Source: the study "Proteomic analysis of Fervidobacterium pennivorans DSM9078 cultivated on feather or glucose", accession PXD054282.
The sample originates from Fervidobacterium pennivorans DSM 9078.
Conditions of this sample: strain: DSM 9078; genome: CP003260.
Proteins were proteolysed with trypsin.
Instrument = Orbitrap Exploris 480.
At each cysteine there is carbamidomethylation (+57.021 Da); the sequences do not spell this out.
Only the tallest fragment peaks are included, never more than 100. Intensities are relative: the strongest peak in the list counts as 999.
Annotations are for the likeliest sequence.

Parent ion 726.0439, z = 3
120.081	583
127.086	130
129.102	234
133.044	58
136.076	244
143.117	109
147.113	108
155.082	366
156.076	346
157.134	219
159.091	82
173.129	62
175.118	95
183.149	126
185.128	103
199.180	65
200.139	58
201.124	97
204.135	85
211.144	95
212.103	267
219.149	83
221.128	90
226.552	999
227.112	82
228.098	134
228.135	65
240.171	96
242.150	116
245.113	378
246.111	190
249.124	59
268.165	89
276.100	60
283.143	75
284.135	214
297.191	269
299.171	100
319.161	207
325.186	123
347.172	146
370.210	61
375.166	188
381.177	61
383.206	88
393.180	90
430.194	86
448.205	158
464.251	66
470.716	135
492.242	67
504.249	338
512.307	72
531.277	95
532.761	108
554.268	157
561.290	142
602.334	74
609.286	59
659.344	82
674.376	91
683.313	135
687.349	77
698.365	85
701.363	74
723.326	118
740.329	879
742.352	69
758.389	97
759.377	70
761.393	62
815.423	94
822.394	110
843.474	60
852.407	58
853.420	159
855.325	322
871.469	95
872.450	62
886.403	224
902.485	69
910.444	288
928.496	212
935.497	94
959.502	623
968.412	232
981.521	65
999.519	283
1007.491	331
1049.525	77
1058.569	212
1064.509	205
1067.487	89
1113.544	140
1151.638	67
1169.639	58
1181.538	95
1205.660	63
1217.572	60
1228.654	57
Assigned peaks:
- 156.076: y1
- 227.112: y2
- 284.135: y3
- 383.206: y4
- 249.124: y5++
- 554.268: y6
- 683.313: y7
- 740.329: y8
- 853.420: y9
- 910.444: y10
- 1007.491: y11
- 504.249: y11++
- 1064.509: y12
- 532.761: y12++
- 185.128: b2
- 242.150: b3
- 370.210: b5
- 701.363: b8
- 758.389: b9
- 871.469: b10
- 928.496: b11
- 999.519: b12
- 1169.639: b14
- 981.521: b12-H2O
- 1151.638: b14-H2O
- 157.134: a2
- 843.474: a10
- 212.103: int. GPG
- 228.135: int. GIG
- 268.165: int. IGP
- 276.100: int. AM[Oxidation]G
- 299.171: int. IGAG
- 325.186: int. IGPG
Candidate: AIGAGLAM[Oxidation]GIGAIGPGIGEGNVGAH (confidence 99%)
Mods: oxidation on M8
Intensity explained: 36%
Bonds covered: 20 of 24
Species: Fervidobacterium pennivorans
Neutral mass: 2175.110 Da
Peptide ends: one end was not made by the enzyme
Order not shown by the fragments: A1-I2, A4-G5, L6-M8